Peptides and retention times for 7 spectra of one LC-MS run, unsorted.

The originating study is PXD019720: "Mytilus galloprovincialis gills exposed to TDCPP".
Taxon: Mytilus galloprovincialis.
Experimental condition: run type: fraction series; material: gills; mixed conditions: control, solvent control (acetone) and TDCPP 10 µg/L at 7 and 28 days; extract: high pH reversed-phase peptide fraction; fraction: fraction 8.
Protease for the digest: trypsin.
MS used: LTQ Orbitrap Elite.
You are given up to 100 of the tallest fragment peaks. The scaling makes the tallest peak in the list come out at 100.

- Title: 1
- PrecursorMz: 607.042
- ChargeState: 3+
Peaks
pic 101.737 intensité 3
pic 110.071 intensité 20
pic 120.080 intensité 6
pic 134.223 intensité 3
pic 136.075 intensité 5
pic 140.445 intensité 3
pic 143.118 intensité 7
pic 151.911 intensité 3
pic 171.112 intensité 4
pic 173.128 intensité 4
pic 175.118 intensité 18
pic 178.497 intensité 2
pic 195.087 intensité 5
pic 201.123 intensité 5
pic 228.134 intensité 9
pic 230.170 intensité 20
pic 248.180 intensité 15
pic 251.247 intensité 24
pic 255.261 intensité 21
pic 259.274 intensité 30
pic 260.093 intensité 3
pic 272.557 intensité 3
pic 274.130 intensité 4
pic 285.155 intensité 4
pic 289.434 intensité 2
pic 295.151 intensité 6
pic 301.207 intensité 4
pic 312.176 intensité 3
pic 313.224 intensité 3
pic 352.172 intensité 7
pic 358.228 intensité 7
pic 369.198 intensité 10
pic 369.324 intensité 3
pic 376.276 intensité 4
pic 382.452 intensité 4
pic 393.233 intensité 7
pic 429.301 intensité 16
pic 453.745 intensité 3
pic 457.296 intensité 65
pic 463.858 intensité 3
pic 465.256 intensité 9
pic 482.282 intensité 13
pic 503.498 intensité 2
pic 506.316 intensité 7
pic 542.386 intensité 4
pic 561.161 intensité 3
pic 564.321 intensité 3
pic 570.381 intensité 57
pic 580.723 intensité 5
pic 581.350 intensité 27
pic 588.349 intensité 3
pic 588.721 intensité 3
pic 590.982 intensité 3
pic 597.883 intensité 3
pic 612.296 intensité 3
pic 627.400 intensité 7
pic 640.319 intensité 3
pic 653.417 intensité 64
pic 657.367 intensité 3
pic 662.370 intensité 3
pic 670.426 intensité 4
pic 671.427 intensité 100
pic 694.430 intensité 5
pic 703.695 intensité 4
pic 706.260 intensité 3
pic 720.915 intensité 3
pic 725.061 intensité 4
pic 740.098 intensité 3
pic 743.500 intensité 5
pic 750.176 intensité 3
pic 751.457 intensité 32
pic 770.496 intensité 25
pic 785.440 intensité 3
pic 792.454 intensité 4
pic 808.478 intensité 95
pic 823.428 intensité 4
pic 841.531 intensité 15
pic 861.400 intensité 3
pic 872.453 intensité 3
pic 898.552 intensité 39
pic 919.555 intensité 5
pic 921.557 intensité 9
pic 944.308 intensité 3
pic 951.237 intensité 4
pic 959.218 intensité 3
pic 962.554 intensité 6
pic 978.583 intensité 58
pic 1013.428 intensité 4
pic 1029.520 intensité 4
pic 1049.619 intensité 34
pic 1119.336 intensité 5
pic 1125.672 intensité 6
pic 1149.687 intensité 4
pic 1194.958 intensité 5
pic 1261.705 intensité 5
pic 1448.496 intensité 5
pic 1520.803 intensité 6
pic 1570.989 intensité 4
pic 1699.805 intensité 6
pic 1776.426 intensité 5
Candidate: [TMT6plex]-AGVITVAGLGGIVLGHR (99%)
Matched peaks:
175.118: y1
312.176: y2
369.198: y3
482.282: y4
581.350: y5
694.430: y6
751.457: y7
808.478: y8
921.557: y9
978.583: y10
1049.619: y11
301.207: b1
358.228: b2
457.296: b3
570.381: b4
671.427: b5
770.496: b6
841.531: b7
898.552: b8
1125.672: b11
295.151: y2-17
352.172: y3-17
465.256: y4-17
564.321: y5-17
653.417: b5-18
429.301: a3
542.386: a4
143.118: int(VA-28)
171.112: int(VA)
173.128: int(TV-28)
195.087: int(GH)
201.123: int(TV)
228.134: int(VAG)
285.155: int(GLGG)
110.071: immonium H
230.170: tag ion
RT (min): 163.3

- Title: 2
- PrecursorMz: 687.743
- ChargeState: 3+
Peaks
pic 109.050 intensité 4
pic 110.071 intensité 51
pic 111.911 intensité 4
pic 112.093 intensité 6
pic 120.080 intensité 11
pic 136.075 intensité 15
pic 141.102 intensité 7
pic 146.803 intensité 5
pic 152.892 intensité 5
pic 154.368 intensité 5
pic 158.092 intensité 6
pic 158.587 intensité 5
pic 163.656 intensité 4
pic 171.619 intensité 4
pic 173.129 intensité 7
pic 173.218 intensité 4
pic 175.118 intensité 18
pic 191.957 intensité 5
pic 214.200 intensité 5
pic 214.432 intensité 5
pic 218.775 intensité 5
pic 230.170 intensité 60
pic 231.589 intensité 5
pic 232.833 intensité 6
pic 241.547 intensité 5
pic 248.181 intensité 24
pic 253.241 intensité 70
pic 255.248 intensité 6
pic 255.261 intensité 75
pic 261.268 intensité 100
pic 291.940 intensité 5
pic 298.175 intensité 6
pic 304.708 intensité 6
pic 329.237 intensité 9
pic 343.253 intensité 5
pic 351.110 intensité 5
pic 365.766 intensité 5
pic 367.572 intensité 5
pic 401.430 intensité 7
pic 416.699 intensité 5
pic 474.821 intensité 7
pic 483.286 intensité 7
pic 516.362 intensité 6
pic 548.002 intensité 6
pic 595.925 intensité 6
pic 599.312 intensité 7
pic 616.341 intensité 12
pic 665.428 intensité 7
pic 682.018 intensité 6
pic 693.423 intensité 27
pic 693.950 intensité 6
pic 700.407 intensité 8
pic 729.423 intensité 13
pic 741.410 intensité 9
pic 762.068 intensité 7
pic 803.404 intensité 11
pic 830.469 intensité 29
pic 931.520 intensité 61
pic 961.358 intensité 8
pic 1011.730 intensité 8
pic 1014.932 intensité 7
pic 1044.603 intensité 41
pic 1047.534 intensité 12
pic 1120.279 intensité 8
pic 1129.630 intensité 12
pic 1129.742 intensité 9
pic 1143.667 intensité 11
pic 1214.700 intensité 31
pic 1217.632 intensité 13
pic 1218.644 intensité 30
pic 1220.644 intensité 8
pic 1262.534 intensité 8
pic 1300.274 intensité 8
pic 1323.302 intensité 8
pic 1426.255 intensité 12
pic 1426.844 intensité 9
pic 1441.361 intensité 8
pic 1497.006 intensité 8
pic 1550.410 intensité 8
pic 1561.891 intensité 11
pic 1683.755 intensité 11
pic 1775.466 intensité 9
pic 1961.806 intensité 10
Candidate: [TMT6plex]-NRPIHAVITTILEQAR (99%)
Matched peaks:
175.118: y1
616.341: y5
729.423: y6
830.469: y7
931.520: y8
1044.603: y9
1143.667: y10
1214.700: y11
1561.891: y14
158.092: y1-17
599.312: y5-17
483.286: b2-17
693.423: b4-17
110.071: immonium H
230.170: tag ion
RT (min): 130.4

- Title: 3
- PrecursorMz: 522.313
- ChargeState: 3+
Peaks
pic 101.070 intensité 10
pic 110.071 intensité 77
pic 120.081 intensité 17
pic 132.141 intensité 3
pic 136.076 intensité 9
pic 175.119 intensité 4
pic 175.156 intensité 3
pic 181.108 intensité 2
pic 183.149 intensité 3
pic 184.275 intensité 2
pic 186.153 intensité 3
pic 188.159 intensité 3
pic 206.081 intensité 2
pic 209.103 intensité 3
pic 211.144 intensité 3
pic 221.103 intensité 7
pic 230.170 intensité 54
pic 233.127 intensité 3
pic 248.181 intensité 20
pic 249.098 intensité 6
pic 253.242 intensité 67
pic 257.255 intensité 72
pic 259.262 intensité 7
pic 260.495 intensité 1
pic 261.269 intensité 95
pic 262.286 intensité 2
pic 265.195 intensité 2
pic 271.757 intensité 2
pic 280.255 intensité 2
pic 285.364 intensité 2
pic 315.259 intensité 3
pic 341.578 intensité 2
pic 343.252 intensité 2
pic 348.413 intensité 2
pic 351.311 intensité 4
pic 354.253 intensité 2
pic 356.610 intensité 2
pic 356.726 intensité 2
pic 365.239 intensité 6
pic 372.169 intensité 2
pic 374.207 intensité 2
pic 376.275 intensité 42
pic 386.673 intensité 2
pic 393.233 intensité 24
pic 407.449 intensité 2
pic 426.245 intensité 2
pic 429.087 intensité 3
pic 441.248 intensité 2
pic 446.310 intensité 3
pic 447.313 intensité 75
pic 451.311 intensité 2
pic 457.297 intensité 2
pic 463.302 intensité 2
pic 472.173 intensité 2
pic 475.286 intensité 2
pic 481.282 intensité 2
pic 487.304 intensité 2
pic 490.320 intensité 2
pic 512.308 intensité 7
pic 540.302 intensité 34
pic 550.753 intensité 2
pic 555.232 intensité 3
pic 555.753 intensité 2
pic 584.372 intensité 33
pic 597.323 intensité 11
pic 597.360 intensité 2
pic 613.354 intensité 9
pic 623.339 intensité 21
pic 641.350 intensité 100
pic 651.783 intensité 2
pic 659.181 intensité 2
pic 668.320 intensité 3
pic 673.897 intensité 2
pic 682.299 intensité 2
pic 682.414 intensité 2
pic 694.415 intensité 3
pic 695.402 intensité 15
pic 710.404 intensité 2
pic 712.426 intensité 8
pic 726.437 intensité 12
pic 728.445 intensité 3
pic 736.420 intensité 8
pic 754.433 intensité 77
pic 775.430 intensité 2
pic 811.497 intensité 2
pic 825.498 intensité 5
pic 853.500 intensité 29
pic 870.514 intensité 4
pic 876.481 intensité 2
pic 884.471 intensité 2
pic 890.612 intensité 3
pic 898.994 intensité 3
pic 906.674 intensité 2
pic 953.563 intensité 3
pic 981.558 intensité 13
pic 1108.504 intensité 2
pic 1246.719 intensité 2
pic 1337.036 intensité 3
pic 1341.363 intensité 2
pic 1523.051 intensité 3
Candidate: [TMT6plex]-YFTLVQHAK[TMT6plex] (99%)
Matched peaks:
376.275: y1
447.313: y2
584.372: y3
712.426: y4
811.497: y5
393.233: b1
540.302: b2
641.350: b3
754.433: b4
853.500: b5
981.558: b6
694.415: y4-18
695.402: y4-17
623.339: b3-18
736.420: b4-18
365.239: a1
512.308: a2
613.354: a3
726.437: a4
953.563: a6
181.108: int(HA-28)
209.103: int(HA)
101.070: immonium Q
110.071: immonium H
120.081: immonium F
136.076: immonium Y
230.170: tag ion
RT (min): 106.6

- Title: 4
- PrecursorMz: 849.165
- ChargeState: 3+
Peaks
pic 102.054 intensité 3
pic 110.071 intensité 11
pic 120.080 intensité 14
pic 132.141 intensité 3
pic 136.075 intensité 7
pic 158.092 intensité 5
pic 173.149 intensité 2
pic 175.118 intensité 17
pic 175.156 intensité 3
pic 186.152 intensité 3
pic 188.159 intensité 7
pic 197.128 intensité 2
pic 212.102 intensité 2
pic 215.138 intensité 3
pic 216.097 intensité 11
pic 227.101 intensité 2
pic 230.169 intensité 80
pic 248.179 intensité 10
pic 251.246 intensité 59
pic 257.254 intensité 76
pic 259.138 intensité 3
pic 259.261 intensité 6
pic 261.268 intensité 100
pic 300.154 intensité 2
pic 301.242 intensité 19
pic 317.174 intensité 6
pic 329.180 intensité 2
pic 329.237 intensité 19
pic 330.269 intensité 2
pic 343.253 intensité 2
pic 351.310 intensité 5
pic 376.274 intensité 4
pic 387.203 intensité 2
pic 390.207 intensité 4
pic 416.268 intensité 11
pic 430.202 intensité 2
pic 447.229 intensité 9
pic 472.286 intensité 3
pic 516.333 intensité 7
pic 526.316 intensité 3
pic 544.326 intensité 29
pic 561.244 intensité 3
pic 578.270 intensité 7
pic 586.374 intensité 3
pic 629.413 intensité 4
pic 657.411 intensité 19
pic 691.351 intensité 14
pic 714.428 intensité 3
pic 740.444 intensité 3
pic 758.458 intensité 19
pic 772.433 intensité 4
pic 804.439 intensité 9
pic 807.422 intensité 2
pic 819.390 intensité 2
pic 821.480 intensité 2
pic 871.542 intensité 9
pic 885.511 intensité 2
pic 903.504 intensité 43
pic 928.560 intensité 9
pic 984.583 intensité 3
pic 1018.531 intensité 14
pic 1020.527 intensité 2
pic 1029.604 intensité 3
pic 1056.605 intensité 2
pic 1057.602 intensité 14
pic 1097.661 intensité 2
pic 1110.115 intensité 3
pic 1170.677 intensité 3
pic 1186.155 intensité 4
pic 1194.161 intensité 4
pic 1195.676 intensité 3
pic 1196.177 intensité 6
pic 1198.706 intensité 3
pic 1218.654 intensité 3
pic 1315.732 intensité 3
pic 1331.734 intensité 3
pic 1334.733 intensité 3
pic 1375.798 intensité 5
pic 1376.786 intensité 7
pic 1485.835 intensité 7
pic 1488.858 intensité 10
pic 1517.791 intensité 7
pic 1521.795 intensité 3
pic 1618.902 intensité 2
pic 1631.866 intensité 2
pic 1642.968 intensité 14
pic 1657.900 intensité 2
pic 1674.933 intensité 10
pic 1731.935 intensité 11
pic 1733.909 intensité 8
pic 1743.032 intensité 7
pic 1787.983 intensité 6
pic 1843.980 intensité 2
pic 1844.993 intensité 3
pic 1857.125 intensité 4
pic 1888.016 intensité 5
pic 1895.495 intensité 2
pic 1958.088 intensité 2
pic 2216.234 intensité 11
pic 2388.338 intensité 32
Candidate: [TMT6plex]-VSQITLGEIK[TMT6plex]DVILMGGGTR (99%)
Matched peaks:
175.118: y1
390.207: y4
447.229: y5
578.270: y6
691.351: y7
804.439: y8
903.504: y9
1018.531: y10
1375.798: y11
1488.858: y12
1674.933: y14
329.237: b1
416.268: b2
544.326: b3
657.411: b4
758.458: b5
871.542: b6
928.560: b7
1057.602: b8
1170.677: b9
1642.968: b11
158.092: y1-17
259.138: y2-17
430.202: y5-17
561.244: y6-17
1657.900: y14-17
1056.605: y18-18(2+)
526.316: b3-18
740.444: b5-18
301.242: a1
516.333: a3
629.413: a4
1029.604: a8
216.097: int(GGT)
300.154: int(LGE)
329.180: int(SQI)
586.374: int(IK[TMT6plex]D)
102.054: immonium E
230.169: tag ion
RT (min): 208.2

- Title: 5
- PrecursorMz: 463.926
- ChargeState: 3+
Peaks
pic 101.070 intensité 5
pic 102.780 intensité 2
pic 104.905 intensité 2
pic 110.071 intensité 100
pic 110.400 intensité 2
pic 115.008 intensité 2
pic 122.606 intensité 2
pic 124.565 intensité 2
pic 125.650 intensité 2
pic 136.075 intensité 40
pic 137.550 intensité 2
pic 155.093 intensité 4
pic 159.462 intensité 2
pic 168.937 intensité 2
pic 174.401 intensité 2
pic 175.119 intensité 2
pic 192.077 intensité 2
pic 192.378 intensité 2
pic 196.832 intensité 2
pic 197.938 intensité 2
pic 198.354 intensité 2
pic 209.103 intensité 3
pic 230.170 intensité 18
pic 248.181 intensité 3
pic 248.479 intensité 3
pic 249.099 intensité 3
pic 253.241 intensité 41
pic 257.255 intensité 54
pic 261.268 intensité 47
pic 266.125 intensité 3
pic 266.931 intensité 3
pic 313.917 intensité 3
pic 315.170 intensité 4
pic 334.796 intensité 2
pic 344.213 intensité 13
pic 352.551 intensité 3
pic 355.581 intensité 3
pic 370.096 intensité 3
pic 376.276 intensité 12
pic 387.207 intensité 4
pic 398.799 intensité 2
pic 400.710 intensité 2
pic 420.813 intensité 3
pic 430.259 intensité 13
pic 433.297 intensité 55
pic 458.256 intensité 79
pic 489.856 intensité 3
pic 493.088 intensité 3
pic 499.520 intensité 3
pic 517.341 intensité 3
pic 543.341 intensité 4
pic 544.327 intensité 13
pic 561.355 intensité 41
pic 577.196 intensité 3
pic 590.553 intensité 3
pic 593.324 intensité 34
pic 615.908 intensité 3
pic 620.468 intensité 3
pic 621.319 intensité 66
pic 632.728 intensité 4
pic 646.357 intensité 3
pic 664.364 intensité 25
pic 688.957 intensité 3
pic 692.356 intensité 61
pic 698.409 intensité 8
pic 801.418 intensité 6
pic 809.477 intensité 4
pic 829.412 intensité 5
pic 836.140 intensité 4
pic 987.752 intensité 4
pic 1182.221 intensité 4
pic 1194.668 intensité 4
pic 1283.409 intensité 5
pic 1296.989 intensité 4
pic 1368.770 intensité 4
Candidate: [TMT6plex]-NNYAHQGK[TMT6plex] (99%)
Matched peaks:
376.276: y1
433.297: y2
561.355: y3
698.409: y4
344.213: b1
458.256: b2
621.319: b3
692.356: b4
829.412: b5
543.341: y3-18
544.327: y3-17
430.259: a2
593.324: a3
664.364: a4
801.418: a5
209.103: int(AH)
266.125: int(HQ)
101.070: immonium Q
110.071: immonium H
136.075: immonium Y
230.170: tag ion
RT (min): 27.7

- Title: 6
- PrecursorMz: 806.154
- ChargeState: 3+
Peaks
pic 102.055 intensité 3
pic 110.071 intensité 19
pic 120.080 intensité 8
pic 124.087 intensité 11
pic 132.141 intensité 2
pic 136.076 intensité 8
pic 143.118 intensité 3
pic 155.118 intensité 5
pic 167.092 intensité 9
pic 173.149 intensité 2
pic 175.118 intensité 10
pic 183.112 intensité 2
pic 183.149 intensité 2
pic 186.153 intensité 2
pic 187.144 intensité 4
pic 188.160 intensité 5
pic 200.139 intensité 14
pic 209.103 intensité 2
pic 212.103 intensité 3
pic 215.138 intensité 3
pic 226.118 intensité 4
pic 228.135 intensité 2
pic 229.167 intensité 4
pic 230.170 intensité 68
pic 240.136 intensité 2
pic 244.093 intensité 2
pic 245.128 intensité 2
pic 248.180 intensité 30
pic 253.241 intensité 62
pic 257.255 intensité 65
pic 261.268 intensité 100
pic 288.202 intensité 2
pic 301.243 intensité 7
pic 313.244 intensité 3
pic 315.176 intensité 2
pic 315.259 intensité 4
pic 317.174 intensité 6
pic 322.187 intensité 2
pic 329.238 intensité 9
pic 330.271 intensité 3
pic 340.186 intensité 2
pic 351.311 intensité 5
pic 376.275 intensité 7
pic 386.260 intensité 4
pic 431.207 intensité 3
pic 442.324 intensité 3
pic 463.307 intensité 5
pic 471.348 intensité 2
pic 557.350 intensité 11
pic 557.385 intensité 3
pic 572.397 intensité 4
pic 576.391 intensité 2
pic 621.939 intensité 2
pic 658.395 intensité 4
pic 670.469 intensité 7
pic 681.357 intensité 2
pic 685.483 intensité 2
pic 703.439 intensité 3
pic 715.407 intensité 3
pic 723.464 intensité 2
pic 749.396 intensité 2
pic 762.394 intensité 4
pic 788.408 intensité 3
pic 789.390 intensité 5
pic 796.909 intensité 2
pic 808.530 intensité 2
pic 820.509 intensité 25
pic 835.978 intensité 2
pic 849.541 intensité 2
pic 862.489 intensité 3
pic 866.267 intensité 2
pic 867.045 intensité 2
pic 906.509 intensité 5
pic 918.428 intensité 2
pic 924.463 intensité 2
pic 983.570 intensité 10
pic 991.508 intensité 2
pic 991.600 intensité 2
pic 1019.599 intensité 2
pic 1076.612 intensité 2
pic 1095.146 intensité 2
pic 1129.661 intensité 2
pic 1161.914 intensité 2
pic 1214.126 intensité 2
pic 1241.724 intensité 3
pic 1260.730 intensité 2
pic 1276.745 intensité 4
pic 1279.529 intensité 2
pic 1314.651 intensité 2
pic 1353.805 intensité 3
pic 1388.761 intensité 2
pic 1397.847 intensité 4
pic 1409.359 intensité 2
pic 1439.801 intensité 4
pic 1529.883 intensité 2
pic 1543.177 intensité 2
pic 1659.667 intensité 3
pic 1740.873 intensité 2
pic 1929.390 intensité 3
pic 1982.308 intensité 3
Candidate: [TMT6plex]-VLDTFTIGK[TMT6plex]YPFLSK[TMT6plex] (99%)
Matched peaks:
376.275: y1
463.307: y2
576.391: y3
723.464: y4
820.509: y5
983.570: y6
1397.847: y8
329.238: b1
442.324: b2
557.350: b3
658.395: b4
906.509: b6
1019.599: b7
1076.612: b8
301.243: a1
991.600: a7
120.080: immonium F
136.076: immonium Y
230.170: tag ion
RT (min): 188.0

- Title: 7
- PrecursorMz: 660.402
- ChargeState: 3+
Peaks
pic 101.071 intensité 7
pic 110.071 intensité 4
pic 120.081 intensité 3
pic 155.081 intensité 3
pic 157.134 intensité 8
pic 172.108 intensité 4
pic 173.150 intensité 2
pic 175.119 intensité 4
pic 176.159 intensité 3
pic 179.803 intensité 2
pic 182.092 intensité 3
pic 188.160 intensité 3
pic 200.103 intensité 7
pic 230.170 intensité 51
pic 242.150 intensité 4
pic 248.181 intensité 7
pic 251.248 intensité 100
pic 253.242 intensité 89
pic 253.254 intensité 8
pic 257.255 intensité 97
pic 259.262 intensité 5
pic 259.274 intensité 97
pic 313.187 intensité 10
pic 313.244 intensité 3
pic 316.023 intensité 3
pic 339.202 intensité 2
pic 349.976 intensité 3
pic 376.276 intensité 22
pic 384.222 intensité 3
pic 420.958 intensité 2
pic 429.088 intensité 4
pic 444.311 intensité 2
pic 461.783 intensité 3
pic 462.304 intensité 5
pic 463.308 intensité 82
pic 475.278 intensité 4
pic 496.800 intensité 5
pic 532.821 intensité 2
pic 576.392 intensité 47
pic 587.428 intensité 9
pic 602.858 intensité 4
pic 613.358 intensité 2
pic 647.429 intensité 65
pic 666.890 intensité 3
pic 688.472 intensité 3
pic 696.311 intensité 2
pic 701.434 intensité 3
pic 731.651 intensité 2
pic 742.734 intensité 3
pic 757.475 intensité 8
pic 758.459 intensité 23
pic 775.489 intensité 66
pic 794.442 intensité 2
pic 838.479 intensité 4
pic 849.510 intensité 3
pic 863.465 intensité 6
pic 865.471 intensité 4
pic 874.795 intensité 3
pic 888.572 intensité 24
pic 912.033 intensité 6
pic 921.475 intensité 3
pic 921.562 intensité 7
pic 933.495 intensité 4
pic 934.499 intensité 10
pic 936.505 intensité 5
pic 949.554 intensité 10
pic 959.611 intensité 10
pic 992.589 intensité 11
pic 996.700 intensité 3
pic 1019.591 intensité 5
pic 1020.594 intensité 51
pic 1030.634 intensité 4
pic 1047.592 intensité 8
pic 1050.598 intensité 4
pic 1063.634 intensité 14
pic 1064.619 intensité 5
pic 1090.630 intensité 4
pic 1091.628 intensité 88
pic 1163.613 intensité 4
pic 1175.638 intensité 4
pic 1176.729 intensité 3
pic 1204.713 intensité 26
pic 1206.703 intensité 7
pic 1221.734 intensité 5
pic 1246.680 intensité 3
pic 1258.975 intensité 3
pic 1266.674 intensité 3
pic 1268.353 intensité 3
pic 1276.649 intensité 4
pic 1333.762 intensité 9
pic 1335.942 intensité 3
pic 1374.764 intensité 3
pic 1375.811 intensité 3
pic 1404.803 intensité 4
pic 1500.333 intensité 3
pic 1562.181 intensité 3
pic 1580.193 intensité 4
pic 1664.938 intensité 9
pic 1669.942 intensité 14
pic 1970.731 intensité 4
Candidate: [TMT6plex]-K[TMT6plex]TC[Carbamidomethyl]TAAIQAISK[TMT6plex] (99%)
Matched peaks:
376.276: y1
463.308: y2
576.392: y3
647.429: y4
775.489: y5
888.572: y6
959.611: y7
587.428: b1
688.472: b2
949.554: b4
475.278: b4(2+)
1020.594: b5
1091.628: b6
1204.713: b7
602.858: b7(2+)
666.890: b8(2+)
757.475: y5-18
758.459: y5-17
1374.764: y11-18
921.562: a4
1063.634: a6
172.108: int(QA-28)
200.103: int(QA)
242.150: int(IQ)
313.187: int(AIQ)
384.222: int(AAIQ)
101.071: immonium Q
230.170: tag ion
RT (min): 92.8